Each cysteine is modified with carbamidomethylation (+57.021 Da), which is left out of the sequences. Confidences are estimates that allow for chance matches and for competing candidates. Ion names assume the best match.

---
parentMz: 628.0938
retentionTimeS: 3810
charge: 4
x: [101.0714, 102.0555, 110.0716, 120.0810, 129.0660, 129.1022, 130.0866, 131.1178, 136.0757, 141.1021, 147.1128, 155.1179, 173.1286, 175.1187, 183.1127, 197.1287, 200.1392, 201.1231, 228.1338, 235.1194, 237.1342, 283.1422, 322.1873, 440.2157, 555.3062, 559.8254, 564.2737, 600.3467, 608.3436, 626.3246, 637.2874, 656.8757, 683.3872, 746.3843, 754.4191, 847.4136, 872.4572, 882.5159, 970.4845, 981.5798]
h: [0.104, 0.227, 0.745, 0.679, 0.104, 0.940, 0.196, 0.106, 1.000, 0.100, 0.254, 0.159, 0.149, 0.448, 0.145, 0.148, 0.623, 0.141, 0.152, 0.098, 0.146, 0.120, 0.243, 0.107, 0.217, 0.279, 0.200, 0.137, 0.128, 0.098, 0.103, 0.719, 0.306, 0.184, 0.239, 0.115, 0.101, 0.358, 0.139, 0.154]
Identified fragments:
175.1187: y1
683.3872: y6
754.4191: y7
882.5159: y8
981.5798: y9
559.8254: y10^2+
608.3436: y11^2+
656.8757: y12^2+
228.1338: b2
200.1392: a2
440.2157: int PPSGT
101.0714: imm. Q
110.0716: imm. H
Match: NLPPSGTVSSSGIPPHVKAPVSQPR, 90%
PTMs: none
Calculated monoisotopic mass: 2508.3449 Da
Precursor mass error: +0.5 ppm
Backbone bonds with an ion: 9 of 24
Protein's organism: Homo sapiens

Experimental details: The biological source of the sample is Homo sapiens. Recorded for this sample: material: fibroblast cells; treatment: interleukin 1-beta; extract: nuclear protein fraction; method: data-dependent LC-MS/MS, Q Exactive, label-free. The peptides come from proteins digested with trypsin. Precursors were fragmented using HCD.